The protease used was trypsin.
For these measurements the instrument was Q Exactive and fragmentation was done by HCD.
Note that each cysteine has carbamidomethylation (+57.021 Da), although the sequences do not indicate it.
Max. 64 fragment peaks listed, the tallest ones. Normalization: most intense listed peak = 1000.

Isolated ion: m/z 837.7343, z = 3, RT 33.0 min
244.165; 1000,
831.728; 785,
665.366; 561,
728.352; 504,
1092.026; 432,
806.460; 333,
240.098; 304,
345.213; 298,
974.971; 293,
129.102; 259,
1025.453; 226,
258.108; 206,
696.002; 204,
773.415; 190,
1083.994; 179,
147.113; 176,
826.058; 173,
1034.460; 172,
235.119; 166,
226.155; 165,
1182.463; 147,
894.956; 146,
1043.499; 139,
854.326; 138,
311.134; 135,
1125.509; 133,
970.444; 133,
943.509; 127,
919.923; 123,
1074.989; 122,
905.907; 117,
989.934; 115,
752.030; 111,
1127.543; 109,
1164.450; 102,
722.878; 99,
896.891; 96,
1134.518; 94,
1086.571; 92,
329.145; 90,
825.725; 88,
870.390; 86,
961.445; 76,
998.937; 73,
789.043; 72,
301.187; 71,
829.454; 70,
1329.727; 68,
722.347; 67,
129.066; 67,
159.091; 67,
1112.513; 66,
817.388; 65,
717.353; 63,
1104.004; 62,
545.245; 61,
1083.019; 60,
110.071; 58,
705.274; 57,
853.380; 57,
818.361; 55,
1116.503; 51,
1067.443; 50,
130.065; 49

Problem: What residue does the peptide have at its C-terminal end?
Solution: K, lysine.

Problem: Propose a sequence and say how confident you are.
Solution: EQAPHCICAN(+0.98)GRQTVSWAVTPK
Estimated confidence: 0.99
Runners-up: none found

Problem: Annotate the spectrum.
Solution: 110.07 immonium H | 129.10 y1-H2O | 147.11 y1 | 159.09 immonium W | 226.16 y2-H2O | 235.12 int(PH) | 240.10 b2-H2O | 244.17 y2 | 258.11 b2 | 311.13 b3-H2O | 329.15 b3 | 345.21 y3 | 545.25 b5-H2O | 665.37 y12++ | 705.27 b6-H2O | 722.88 y13++ | 728.35 y19+++ | 752.03 y20+++ | 818.36 b7-H2O | 831.73 prec-H2O+++ | 853.38 b15-H2O++ | 894.96 y16++ | 896.89 b16-H2O++ | 905.91 b16++ | 974.97 y17++ | 989.93 b17-H2O++ | 998.94 b17++ | 1025.45 b18-H2O++ | 1034.46 b18++ | 1043.50 y18++ | 1067.44 b9 | 1074.99 b19-H2O++ | 1083.02 y19-H2O++ | 1083.99 b19++ | 1092.03 y19++ | 1125.51 b20-H2O++ | 1127.54 y20++ | 1134.52 b20++ | 1164.45 b10-H2O | 1182.46 b10 | 1329.73 y12